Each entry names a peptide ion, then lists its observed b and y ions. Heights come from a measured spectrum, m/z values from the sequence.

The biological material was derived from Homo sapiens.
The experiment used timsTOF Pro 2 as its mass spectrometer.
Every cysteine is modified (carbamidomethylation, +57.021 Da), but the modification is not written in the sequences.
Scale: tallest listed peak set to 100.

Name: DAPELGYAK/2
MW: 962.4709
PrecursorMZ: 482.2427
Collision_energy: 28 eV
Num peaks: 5
284.1241 41 b3
413.1667 38 b4
551.3188 100 y5
583.2722 77 b6
680.3614 55 y6

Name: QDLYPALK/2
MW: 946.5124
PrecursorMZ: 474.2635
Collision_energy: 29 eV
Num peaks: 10
244.0928 38 b2
331.2340 31 y3
357.1768 46 b3
428.2867 100 y4
520.2402 41 b4
591.3501 45 y5
688.3301 30 b6
704.4341 50 y6
801.4141 41 b7
819.4611 16 y7

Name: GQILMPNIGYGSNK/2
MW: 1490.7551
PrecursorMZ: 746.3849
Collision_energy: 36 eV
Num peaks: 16
186.0873 30 b2
299.1714 68 b3
405.2092 25 y4
412.2554 42 b4
543.2960 55 b5
568.2725 18 y5
625.2940 32 y6
738.3781 21 y7
754.3916 8 b7
852.4210 28 y8
867.4757 5 b8
924.4971 24 b9
949.4738 100 y9
1080.5143 88 y10
1193.5983 35 y11
1306.6824 25 y12

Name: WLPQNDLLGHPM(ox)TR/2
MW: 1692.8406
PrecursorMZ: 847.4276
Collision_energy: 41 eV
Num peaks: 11
520.2548 37 y4
639.3250 61 b5
714.3351 92 y6
754.3519 41 b6
827.4193 81 y7
867.4359 100 b7
940.5033 78 y8
980.5200 61 b8
1169.5731 73 y10
1174.6003 88 b10
1394.6846 57 y12

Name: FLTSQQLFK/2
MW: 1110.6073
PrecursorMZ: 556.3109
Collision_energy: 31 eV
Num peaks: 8
261.1598 44 b2
362.2074 100 b3
407.2653 53 y3
449.2395 55 b4
663.3824 30 y5
750.4145 28 y6
851.4622 79 y7
964.5462 44 y8

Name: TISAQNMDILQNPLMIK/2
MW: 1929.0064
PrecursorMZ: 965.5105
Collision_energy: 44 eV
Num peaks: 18
260.1969 25 y2
373.2082 94 b4
391.2374 53 y3
501.2668 46 b5
601.3742 58 y5
615.3097 48 b6
715.4171 100 y6
746.3502 28 b7
843.4757 58 y7
861.3771 49 b8
956.5598 39 y8
974.4612 14 b9
1069.6438 39 y9
1087.5452 67 b10
1184.6708 46 y10
1215.6038 29 b11
1329.6467 51 b12
1429.7542 20 y12

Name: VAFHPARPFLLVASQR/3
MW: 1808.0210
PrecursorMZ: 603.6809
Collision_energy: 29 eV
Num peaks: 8
390.2192 86 b7++
455.2401 50 b4
560.3151 54 y5
673.3992 53 y6
677.9013 100 y12++
746.4308 73 y13++
819.9650 72 y14++
1136.6364 32 b10

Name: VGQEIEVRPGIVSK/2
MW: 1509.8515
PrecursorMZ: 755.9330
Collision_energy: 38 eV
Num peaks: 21
234.1448 41 y2
285.1557 33 b3
333.2133 26 y3
414.1983 38 b4
446.2973 39 y4
527.2824 32 b5
600.3715 23 y6
656.3250 34 b6
755.3934 37 b7
756.4727 55 y7
855.5411 100 y8
911.4945 49 b8
984.5837 76 y9
1065.5687 23 b10
1097.6677 67 y10
1178.6528 24 b11
1226.7103 36 y11
1277.7212 10 b12
1354.7689 10 y12
1364.7533 16 b13
1411.7904 19 y13

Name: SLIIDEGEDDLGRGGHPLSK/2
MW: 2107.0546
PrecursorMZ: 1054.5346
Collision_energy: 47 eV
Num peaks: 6
314.2074 100 b3
444.2816 75 y4
695.3835 90 y7
1251.6440 50 y12
1413.6857 58 b13
1664.7875 96 b16

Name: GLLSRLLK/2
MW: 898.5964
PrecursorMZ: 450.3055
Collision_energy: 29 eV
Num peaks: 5
284.1969 47 b3
371.2289 26 b4
529.3820 39 y4
616.4141 100 y5
729.4981 75 y6